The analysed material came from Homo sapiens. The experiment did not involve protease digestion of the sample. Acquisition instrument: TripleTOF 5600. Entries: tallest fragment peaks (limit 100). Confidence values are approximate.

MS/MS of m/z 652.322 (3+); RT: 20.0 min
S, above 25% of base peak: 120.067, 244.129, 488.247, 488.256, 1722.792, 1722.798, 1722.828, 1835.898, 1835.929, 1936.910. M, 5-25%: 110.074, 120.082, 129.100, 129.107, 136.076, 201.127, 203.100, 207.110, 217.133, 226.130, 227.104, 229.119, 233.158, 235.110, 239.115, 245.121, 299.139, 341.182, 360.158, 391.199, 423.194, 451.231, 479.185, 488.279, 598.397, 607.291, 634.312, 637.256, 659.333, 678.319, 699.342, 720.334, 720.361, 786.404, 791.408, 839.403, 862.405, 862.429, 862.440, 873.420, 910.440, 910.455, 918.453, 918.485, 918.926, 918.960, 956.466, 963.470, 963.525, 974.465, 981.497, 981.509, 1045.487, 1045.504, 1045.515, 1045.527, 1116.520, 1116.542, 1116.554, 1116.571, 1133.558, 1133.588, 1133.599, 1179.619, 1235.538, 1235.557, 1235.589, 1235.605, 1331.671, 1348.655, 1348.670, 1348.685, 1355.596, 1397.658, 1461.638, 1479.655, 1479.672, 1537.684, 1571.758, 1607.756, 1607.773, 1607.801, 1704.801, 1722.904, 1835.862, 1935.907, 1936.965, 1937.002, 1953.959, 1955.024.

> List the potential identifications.
KDPFPNSSTAAKSFEDLT, probability 0.99

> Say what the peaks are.
120.07	y1
120.08	imm(F)
227.10	b2-NH3
244.13	b2
341.18	b3
360.16	int. DPF
488.25	b4
699.34	b6
839.40	y7
873.42	b8
910.46	y8
918.45	b17++
918.96	b17++ isotope
956.47	b9-H2O
963.47	y9-H2O
974.47	b9
981.50	y9
1045.49	b10
1116.54	b11
1331.67	b13
1607.77	b15
1704.80	b16-H2O
1722.80	b16
1835.90	b17

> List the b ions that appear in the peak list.
b2, b3, b4, b6, b8, b9, b10, b11, b13, b15, b16 and b17.

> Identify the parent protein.
Disintegrin and metalloproteinase domain-containing protein 17 (ADAM17, P78536), residues 779 to 796.

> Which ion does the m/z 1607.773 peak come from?
Peak m/z 1607.773 -> b15: the first 15 residues (KDPFPNSSTAAKSFE), charge 1+.

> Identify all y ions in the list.
y1, y7, y8 and y9.